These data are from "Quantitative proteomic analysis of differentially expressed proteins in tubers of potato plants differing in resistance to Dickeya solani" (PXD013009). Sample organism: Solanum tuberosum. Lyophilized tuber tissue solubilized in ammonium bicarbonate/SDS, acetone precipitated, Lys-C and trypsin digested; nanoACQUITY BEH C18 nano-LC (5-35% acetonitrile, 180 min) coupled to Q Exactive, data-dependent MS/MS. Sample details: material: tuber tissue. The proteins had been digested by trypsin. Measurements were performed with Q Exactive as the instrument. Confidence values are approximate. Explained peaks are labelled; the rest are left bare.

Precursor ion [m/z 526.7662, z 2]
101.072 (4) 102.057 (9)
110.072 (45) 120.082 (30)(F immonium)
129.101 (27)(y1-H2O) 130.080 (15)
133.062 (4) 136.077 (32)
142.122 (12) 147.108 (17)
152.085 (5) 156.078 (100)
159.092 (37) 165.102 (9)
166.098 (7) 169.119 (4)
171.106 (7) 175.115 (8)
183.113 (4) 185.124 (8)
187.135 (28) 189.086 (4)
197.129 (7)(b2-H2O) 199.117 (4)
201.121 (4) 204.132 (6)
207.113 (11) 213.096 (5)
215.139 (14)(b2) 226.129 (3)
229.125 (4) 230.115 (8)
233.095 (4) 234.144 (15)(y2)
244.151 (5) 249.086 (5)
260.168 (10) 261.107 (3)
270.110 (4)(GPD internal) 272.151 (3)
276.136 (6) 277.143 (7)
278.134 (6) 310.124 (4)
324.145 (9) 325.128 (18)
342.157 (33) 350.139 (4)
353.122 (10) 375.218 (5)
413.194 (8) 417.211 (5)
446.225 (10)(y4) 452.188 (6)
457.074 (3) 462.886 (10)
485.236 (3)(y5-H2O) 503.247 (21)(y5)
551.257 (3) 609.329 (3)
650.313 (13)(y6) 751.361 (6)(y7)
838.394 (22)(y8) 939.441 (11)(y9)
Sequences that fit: {"ITSTFGPDSK": "99%"}
Chemical formula: C46H73N11O17; Monoisotopic mass: 1051.5186 Da; Precursor mass error: -0.7 ppm; Explained intensity: 24%; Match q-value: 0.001